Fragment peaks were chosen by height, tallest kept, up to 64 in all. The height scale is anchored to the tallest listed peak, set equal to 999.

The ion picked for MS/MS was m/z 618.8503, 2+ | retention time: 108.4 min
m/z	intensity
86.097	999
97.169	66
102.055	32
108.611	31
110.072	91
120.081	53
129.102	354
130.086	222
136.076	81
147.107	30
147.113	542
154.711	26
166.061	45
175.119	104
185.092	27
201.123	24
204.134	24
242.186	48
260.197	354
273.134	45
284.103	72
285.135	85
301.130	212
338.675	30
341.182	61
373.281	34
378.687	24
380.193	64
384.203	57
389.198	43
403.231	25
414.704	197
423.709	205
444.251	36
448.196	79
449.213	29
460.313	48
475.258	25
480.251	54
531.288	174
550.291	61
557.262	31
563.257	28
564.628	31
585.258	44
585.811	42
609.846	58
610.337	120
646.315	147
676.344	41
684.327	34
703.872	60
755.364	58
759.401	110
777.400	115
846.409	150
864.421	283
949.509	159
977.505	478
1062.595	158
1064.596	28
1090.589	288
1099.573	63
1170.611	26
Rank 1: RYENLTSIIK (0.99)
Modified residues: none | Theoretical neutral mass: 1235.6874 Da | Precursor error: -1.1 ppm | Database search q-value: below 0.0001 | Protein match: Eukaryotic translation initiation factor 3 subunit C (eIF3c, A1ZAX1) | Species: Drosophila melanogaster
Marked peaks:
86.097	999	imm L/I
97.169	66	?
102.055	32	imm E
108.611	31	?
110.072	91	?
120.081	53	?
129.102	354	y1-H2O
130.086	222	y1-NH3
136.076	81	imm Y
147.107	30	?
147.113	542	y1
154.711	26	?
166.061	45	?
175.119	104	?
185.092	27	?
201.123	24	internal-SI
204.134	24	?
242.186	48	y2-H2O
260.197	354	y2
273.134	45	?
284.103	72	?
285.135	85	?
301.130	212	?
338.675	30	b5++
341.182	61	?
373.281	34	y3
378.687	24	?
380.193	64	b6-H2O++
384.203	57	?
389.198	43	b6++
403.231	25	?
414.704	197	?
423.709	205	b7-H2O++
444.251	36	?
448.196	79	?
449.213	29	b3
460.313	48	y4
475.258	25	?
480.251	54	b8-H2O++
531.288	174	?
550.291	61	?
557.262	31	?
563.257	28	b4
564.628	31	?
585.258	44	?
585.811	42	?
609.846	58	p-H2O++
610.337	120	p-NH3++
646.315	147	?
676.344	41	b5
684.327	34	?
703.872	60	?
755.364	58	?
759.401	110	?
777.400	115	?
846.409	150	b7-H2O
864.421	283	b7
949.509	159	a8
977.505	478	b8
1062.595	158	a9
1064.596	28	?
1090.589	288	b9
1099.573	63	?
1170.611	26	?

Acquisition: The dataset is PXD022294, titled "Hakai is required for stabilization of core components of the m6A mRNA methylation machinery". The sample was taken from Drosophila melanogaster. Experimental condition: strain: S2R+; material: cells; genotype: control knockdown (lacZ dsRNA). Proteolysis was carried out with trypsin. Mass spectrometer Q Exactive Plus, fragmentation HCD.